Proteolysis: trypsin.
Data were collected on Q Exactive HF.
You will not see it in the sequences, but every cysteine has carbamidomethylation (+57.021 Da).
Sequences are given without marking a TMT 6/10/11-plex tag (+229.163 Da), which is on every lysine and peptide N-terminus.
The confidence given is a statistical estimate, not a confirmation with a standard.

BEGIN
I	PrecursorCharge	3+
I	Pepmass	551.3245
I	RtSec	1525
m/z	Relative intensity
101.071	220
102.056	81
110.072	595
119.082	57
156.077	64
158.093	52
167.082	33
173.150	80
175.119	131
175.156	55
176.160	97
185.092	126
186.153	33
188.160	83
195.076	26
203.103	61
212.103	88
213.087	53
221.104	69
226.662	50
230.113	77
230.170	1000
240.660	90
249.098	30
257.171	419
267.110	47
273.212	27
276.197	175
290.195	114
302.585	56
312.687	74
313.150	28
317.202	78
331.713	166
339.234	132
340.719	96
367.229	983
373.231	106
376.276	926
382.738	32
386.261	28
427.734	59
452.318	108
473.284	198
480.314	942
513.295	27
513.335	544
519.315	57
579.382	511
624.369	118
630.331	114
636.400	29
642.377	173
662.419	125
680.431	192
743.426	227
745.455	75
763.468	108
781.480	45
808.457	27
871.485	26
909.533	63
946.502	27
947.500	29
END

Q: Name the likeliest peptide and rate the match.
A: HLVTTQTEHK
Posterior probability: 0.99

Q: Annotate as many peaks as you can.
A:
- 376.276: y1+
- 513.335: y2+
- 257.171: y2++
- 642.377: y3+
- 743.426: y4+
- 871.485: y5+
- 367.229: b1+
- 480.314: b2+
- 240.660: b2++
- 579.382: b3+
- 290.195: b3++
- 680.431: b4+
- 340.719: b4++
- 781.480: b5+
- 909.533: b6+
- 624.369: y3-H2O+
- 312.687: y3-H2O++
- 427.734: y5-NH3++
- 662.419: b4-H2O+
- 331.713: b4-H2O++
- 763.468: b5-H2O+
- 630.331: b9-NH3++
- 339.234: a1+
- 452.318: a2+
- 185.092: int TT-H2O
- 203.103: int TT
- 212.103: int TQ-H2O
- 230.113: int TQ
- 249.098: int EH-H2O
- 267.110: int EH
- 101.071: immonium Q
- 102.056: immonium E
- 110.072: immonium H
- 230.170: intact tag

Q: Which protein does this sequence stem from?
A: Cysteine desulfurase (Nfs1, Q9Z1J3), residues 150 to 159.